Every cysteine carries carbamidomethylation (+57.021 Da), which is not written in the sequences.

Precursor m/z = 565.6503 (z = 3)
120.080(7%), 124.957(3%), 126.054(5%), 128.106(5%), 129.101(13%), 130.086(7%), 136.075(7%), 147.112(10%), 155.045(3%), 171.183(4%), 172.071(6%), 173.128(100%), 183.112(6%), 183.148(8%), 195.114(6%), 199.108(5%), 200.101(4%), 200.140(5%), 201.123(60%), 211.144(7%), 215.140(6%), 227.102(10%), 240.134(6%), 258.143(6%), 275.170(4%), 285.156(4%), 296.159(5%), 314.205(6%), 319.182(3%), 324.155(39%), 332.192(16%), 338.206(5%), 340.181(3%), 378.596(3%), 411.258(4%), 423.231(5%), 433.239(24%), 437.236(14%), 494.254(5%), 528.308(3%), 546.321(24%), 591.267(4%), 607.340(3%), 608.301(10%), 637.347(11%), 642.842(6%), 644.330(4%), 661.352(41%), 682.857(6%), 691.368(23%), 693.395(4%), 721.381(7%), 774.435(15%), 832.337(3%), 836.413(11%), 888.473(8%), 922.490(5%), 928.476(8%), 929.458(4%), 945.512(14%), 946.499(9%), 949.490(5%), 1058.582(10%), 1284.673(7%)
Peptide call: TVLPPELGNLDLTGQK (confident)
Modifications: none; Molecular formula: C75H127N19O25; Calculated mass: 1693.9251 Da; Cleavages seen: 12 of 15; Taxon: Homo sapiens; Measured neutral mass: 1693.929 Da; Termini: one end was not made by the enzyme; Stretches of unproven order: T1-V2, P5-E6, L7-G8
Marked peaks: 129.101 = y1-H2O | 130.086 = y1-NH3 | 147.112 = y1 | 172.071 = int(GN) | 173.128 = a2 | 183.112 = b2-H2O | 183.148 = int(LP-CO) | 195.114 = int(PP) | 199.108 = int(PE-CO) | 201.123 = b2 | 211.144 = int(LP) | 215.140 = int(LT) | 227.102 = int(PE) | 258.143 = y2-NH3 | 275.170 = y2 | 285.156 = int(LGN) | 314.205 = b3 | 324.155 = int(PPE) | 332.192 = y3 | 411.258 = b4 | 433.239 = y4 | 437.236 = int(LPPE) | 528.308 = y5-H2O | 546.321 = y5 | 608.301 = int(PPELGN) | 637.347 = b6 | 642.842 = y12++ | 644.330 = y6-NH3 | 661.352 = y6 | 682.857 = y13-NH3++ | 691.368 = y13++ | 774.435 = y7 | 888.473 = y8 | 928.476 = y9-NH3 | 1058.582 = y10 | 1284.673 = y12

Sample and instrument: The sample derives from Homo sapiens. Proteolytic enzyme: trypsin. Acquired on LTQ Orbitrap Elite with HCD.